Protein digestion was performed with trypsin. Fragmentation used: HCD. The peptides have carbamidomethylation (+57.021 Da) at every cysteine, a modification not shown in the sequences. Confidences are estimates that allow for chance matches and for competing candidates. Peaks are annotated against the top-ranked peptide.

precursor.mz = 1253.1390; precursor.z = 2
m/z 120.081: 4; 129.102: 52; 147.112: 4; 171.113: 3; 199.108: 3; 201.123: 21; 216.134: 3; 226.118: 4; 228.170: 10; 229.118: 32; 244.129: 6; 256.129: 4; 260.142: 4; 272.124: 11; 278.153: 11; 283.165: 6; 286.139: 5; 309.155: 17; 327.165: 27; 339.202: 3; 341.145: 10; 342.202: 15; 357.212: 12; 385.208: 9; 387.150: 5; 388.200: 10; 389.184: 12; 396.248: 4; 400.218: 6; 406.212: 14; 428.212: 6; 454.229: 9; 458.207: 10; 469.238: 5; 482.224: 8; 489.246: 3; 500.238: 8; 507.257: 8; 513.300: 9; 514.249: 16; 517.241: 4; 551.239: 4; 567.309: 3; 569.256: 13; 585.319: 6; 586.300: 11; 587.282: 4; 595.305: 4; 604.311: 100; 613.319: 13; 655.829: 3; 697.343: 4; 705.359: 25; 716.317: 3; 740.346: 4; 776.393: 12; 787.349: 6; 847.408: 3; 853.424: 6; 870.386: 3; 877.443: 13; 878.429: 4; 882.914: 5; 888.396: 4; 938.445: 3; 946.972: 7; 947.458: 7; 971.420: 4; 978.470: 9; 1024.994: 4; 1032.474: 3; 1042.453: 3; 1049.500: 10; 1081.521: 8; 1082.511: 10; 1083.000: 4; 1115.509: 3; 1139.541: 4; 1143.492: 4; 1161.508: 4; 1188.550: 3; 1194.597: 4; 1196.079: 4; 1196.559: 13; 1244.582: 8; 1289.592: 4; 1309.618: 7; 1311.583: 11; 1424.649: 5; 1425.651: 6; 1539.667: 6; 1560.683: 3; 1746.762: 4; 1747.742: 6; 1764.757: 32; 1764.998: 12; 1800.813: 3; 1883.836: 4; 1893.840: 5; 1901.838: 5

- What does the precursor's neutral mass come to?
  2504.263 Da, calculated as (m/z − 1.00728) × 2.

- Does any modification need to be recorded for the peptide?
  Yes, the peptide carries deamidation on N4.

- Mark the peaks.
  {"604.31": "y5", "129.10": "y1-H2O", "229.12": "b2", "327.17": "internal-PTQ", "705.36": "y6", "201.12": "a2", "309.16": "internal-PTQ-H2O", "514.25": "b5", "342.20": "b3", "406.21": "y3", "613.32": "b6", "569.26": "internal-PQDID", "877.44": "y8", "389.18": "y3-NH3", "776.39": "y7", "272.12": "internal-N(deam)GV", "278.15": "y2", "586.30": "y5-H2O", "458.21": "internal-PTQM", "388.20": "y3-H2O", "341.15": "internal-PQD", "385.21": "internal-LN(deam)GV", "454.23": "internal-PQDI", "507.26": "y4", "946.97": "y17++", "428.21": "internal-TPTQ", "400.22": "internal-N(deam)GVK", "585.32": "a6", "286.14": "internal-LN(deam)G", "469.24": "internal-KPQD", "595.31": "b6-H2O", "147.11": "y1", "587.28": "y5-NH3", "120.08": "Imm-F", "260.14": "y2-H2O", "489.25": "y4-H2O"}

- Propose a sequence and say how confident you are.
  DLLN(deam)GVKPQDIDFATTATPTQMK
Estimated confidence: 90%

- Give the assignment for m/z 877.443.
  The m/z 877.443 peak is y8, meaning the last 8 residues (TATPTQMK), charge 1+.